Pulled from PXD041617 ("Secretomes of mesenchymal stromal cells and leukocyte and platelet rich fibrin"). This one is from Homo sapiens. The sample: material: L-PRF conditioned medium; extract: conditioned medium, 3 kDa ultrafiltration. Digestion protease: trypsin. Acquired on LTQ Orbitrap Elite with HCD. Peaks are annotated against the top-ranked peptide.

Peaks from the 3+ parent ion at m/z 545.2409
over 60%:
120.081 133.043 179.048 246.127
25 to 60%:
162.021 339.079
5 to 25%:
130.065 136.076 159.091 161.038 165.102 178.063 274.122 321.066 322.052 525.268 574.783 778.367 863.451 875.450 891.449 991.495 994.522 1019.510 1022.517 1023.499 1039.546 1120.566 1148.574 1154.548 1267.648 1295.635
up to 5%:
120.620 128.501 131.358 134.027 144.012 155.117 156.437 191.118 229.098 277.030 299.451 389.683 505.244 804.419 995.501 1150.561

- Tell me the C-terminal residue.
  It is cysteine (C).

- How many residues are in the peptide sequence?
  It has 12 residues.

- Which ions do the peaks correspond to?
  y(1) +C[+57.0215] (179.048), y(2) +C[+57.0215] (339.079), b(2) +C[+57.0215]I (274.122), b(6) (778.367), b(6)++ (389.683), b(7) +L (891.449), b(9) +WA (1148.574), b(9)++ (574.783), b(10) +F (1295.635), y(1)-H2O (161.038), y(2)-H2O (321.066), a(1) (133.043), a(2) (246.127), a(7) (863.451), a(9) (1120.566), a(10) (1267.648), Imm-F (120.081), Imm-Y (136.076), Imm-W (159.091)

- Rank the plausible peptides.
  C[+57.0215]IYQGRLWAFC[+57.0215]C[+57.0215]
Match confidence: high, 99%
Runners-up: none

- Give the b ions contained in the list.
  b2, b6, b7, b9 and b10.